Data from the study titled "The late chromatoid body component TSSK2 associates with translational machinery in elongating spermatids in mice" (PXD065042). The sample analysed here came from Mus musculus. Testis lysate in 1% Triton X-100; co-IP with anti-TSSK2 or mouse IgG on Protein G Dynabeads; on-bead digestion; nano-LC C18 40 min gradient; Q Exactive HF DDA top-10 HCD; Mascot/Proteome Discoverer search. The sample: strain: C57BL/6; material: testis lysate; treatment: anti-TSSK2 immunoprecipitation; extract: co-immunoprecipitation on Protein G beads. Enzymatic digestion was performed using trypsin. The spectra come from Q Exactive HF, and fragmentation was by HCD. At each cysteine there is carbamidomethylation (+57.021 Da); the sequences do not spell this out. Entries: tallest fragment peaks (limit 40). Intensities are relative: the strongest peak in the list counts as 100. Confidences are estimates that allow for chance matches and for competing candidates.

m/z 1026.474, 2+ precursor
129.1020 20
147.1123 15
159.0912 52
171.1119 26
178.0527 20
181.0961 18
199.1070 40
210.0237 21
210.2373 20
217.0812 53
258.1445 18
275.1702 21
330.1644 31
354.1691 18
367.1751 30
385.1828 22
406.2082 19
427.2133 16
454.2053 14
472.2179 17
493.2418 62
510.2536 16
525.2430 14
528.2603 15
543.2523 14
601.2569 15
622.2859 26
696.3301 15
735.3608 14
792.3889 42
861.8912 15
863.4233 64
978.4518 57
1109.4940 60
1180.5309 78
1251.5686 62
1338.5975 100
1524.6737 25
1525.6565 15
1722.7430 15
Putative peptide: TDLPTWSAAMDAGLESMQK
How sure: 0.99
Mods: none | Formula: C87H138N22O31S2 | Monoisotopic mass: 2050.9340 Da | Cleavages seen: 17 of 18 | Protein's organism: Mus musculus | Observed mass: 2050.933 Da | Order not fixed by the main ion series: T1-D2
Assignments: 147.11: y1, 275.17: y2, 406.21: y3, 493.24: y4, 622.29: y5, 735.36: y6, 792.39: y7, 863.42: y8, 978.45: y9, 1109.49: y10, 1180.53: y11, 1251.57: y12, 1338.60: y13, 1524.67: y14, 861.89: y16^2, 217.08: b2, 330.16: b3, 427.21: b4, 528.26: b5, 129.10: y1-H2O, 258.14: y2-NH3, 510.25: b5-H2O, 696.33: b6-H2O, 171.11: internal GL, 181.10: internal PT-H2O, 199.11: internal PT, 367.18: internal PTW-H2O, 385.18: internal PTW, 472.22: internal PTWS, 543.25: internal PTWSA, 159.09: imm. W